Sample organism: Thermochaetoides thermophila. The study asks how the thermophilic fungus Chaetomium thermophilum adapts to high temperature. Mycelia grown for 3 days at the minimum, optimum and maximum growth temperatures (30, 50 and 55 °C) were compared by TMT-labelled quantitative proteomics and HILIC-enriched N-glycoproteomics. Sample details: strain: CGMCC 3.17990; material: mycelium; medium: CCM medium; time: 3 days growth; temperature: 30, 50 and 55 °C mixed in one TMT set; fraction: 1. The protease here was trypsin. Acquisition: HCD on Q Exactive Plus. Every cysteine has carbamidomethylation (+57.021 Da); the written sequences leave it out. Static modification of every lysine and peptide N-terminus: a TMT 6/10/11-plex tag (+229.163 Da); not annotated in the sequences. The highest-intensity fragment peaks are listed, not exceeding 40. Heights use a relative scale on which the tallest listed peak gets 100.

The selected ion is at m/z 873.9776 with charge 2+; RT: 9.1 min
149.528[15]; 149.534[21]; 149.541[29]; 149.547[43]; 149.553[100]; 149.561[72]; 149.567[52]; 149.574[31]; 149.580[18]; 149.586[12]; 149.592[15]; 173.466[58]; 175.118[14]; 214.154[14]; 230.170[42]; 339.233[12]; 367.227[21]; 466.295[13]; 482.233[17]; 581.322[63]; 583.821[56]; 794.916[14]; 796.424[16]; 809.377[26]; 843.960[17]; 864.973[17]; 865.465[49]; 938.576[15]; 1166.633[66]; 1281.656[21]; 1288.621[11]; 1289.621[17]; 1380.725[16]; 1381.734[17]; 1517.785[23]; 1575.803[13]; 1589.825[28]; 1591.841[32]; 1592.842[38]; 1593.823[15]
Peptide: HVDKPTESYGR (high)
Mods: only the fixed ones
Molecular formula: C71[13C]8H125N19[15N]2O23
Theoretical neutral mass: 1745.9466 Da
Protein match: Ribulose-phosphate 3-epimerase (CTHT_0003090, G0RZI6)
Fragment assignments:
m/z 1166.633: y(8)
m/z 581.322: b(3)
m/z 583.821: y(8)^2+
m/z 865.465: prec-NH3^2+
m/z 230.170: cleaved tag
m/z 809.377: y(7)
m/z 367.227: b(1)
m/z 1281.656: y(9)
m/z 864.973: prec-H2O^2+
m/z 1381.734: y(10) isotope
m/z 482.233: y(4)
m/z 1380.725: y(10)
m/z 938.576: b(4)
m/z 175.118: y(1)
m/z 466.295: b(2)
m/z 339.233: a(1)